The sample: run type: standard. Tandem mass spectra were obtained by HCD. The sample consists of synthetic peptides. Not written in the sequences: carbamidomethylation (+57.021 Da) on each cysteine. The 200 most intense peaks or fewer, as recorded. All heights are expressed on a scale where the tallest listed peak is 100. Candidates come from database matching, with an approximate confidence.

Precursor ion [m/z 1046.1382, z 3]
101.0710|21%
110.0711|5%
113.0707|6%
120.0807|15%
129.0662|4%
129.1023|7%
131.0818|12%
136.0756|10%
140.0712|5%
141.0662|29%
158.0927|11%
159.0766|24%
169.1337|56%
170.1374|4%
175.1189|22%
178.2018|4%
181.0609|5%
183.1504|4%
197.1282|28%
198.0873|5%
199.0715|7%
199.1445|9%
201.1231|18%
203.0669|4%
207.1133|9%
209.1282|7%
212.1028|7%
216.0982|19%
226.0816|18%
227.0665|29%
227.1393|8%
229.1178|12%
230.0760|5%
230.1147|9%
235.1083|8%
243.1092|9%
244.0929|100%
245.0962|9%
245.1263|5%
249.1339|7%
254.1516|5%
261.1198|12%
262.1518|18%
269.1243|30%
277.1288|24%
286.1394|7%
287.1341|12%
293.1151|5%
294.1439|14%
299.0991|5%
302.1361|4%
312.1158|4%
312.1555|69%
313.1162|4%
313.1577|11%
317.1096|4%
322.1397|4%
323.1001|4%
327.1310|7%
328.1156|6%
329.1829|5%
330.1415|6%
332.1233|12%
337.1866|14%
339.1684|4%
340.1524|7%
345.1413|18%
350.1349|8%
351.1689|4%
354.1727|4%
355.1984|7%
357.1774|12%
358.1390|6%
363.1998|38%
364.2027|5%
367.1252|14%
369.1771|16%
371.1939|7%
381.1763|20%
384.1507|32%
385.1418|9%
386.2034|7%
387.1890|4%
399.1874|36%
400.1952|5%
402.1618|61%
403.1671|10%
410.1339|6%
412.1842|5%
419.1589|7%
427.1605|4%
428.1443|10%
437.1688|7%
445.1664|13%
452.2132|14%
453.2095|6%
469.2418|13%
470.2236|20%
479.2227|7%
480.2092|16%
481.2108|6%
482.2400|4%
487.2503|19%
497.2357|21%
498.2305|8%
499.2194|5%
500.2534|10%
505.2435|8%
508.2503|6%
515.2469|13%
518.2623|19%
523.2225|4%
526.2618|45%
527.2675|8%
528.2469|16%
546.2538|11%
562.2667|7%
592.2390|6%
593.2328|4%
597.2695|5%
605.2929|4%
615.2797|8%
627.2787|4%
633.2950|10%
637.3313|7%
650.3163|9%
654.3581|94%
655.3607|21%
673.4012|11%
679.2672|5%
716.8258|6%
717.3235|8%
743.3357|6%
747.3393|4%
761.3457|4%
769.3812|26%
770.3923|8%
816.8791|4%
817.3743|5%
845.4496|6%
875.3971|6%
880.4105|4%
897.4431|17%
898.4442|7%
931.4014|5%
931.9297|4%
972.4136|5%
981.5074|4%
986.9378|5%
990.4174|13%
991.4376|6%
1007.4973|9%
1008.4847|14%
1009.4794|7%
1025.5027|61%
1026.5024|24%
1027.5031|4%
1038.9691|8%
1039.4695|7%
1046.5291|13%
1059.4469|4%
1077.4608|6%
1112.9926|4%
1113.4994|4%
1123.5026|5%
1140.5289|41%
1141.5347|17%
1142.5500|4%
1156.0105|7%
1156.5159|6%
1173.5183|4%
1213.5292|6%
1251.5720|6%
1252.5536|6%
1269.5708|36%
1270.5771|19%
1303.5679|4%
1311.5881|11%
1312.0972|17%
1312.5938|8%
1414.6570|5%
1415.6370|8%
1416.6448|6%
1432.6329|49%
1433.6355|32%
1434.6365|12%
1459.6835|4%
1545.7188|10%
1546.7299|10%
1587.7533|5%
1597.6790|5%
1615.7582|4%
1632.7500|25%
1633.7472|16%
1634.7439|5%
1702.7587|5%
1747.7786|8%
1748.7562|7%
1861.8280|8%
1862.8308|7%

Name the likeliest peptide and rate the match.
* GTQDLPVDSFSQNDSIYEDQQDKYTSR (0.99)

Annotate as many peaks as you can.
101.0710 [Imm-Q], 120.0807 [Imm-F], 131.0818 [a2+], 136.0756 [Imm-Y], 141.0662 [b2-H2O+], 158.0927 [y1-NH3+], 159.0766 [b2+], 169.1337 [internal PV-CO], 170.1374 [internal PV-CO M+1], 175.1189 [y1+], 197.1282 [internal PV], 198.0873 [internal SQ-H2O], 201.1231 [internal SI], 203.0669 [internal DS], 207.1133 [internal SF-CO], 212.1028 [internal TQ-H2O], 216.0982 [internal SQ], 229.1178 [internal DL], 230.0760 [internal ND], 230.1147 [internal TQ], 235.1083 [internal SF], 243.1092 [internal QN], 244.0929 [internal QD], 245.0962 [internal QD M+1], 245.1263 [y2-NH3+], 262.1518 [y2+], 269.1243 [b3-H2O+], 287.1341 [b3+], 293.1151 [internal YE], 299.0991 [internal NDS-H2O], 302.1361 [internal VDS], 312.1555 [internal PVD], 313.1577 [internal PVD M+1], 317.1096 [internal NDS], 322.1397 [internal SFS], 327.1310 [internal TQD-H2O], 330.1415 [internal SQN], 332.1233 [internal DSF-H2O], 345.1413 [internal TQD], 350.1349 [internal DSF], 357.1774 [internal QDL], 358.1390 [internal QND], 363.1998 [y3+], 364.2027 [y3+ M+1], 384.1507 [b4-H2O+], 399.1874 [internal PVDS], 402.1618 [b4+], 403.1671 [b4+ M+1], 437.1688 [internal DSFS], 445.1664 [internal SQND], 487.2503 [a5+], 497.2357 [b5-H2O+], 508.2503 [y4-H2O+], 515.2469 [b5+], 526.2618 [y4+], 527.2675 [y4+ M+1], 546.2538 [internal PVDSF], 637.3313 [y5-NH3+], 654.3581 [y5+], 655.3607 [y5+ M+1], 716.8258 [y11++], 717.3235 [y11++ M+1], 769.3812 [y6+], 816.8791 [y13++], 817.3743 [y13++ M+1], 880.4105 [y7-NH3+], 897.4431 [y7+], 898.4442 [y7+ M+1], 986.9378 [y16-NH3++], 1007.4973 [y8-H2O+], 1008.4847 [y8-NH3+], 1009.4794 [y8-NH3+ M+1], 1025.5027 [y8+], 1026.5024 [y8+ M+1], 1027.5031 [y8+ M+2], 1038.9691 [y17++], 1039.4695 [y17++ M+1], 1123.5026 [y9-NH3+], 1140.5289 [y9+], 1141.5347 [y9+ M+1], 1156.0105 [y19++], 1156.5159 [y19++ M+1], 1213.5292 [y20++], 1251.5720 [y10-H2O+], 1252.5536 [y10-NH3+], 1269.5708 [y10+], 1270.5771 [y10+ M+1], 1311.5881 [y22++], 1312.0972 [y22++ M+1], 1312.5938 [y22++ M+2], 1432.6329 [y11+], 1433.6355 [y11+ M+1], 1434.6365 [y11+ M+2], 1545.7188 [y12+], 1546.7299 [y12+ M+1], 1632.7500 [y13+], 1633.7472 [y13+ M+1], 1634.7439 [y13+ M+2], 1747.7786 [y14+], 1861.8280 [y15+], 1862.8308 [y15+ M+1]

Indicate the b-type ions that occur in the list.
b2, b3, b4 and b5.

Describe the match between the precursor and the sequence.
The m/z should be 1046.1374 in theory, so the error is +0.7 ppm.

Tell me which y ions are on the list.
y1, y2, y3, y4, y5, y6, y7, y8, y9, y10, y11, y12, y13, y14, y15, y17, y19, y20 and y22.

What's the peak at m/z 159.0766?
mz=159.0766; ion=b2+; description=the first 2 residues (GT), charge 1+